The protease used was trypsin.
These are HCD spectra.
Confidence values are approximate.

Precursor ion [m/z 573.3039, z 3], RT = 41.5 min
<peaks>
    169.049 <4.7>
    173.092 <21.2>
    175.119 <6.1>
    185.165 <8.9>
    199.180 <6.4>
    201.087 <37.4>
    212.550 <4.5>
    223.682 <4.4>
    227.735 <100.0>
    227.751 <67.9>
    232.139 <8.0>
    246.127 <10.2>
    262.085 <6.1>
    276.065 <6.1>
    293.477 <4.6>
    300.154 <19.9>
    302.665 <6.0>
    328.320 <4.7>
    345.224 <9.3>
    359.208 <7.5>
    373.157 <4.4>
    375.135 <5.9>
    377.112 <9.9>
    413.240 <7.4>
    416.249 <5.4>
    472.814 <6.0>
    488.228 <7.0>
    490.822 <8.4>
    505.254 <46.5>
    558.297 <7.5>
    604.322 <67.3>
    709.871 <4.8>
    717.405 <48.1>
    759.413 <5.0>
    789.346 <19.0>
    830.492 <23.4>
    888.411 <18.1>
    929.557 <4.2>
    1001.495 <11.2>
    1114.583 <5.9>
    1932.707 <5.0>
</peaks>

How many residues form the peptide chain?
Number of residues: 15.

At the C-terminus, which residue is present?
Arginine, i.e. R.

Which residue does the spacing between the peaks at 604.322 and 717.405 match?
Measured gap 113.083 versus residue mass 113.084: a match to leucine or isoleucine (L/I).

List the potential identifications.
AEVITC(cam)DVLLVC(cam)IGR
Estimated confidence: 0.99
Close rivals: nothing close

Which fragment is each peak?
| m/z | ion |
|---|---|
| 173.09 | a2 |
| 175.12 | y1 |
| 201.09 | b2 |
| 232.14 | y2 |
| 262.09 | internal-TC(cam) |
| 276.07 | internal-C(cam)D |
| 300.15 | b3 |
| 302.67 | y5 2+ |
| 345.22 | y3 |
| 359.21 | y6 2+ |
| 375.14 | internal-C(cam)DV |
| 377.11 | internal-TC(cam)D |
| 413.24 | b4 |
| 488.23 | y4-NH3 |
| 505.25 | y4 |
| 604.32 | y5 |
| 709.87 | y12 2+ |
| 717.41 | y6 |
| 759.41 | y13 2+ |
| 789.35 | b7 |
| 830.49 | y7 |
| 888.41 | b8 |
| 929.56 | y8 |
| 1001.50 | b9 |
| 1114.58 | b10 |

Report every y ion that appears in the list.
y1, y2, y3, y4, y5, y6, y7, y8, y12 and y13.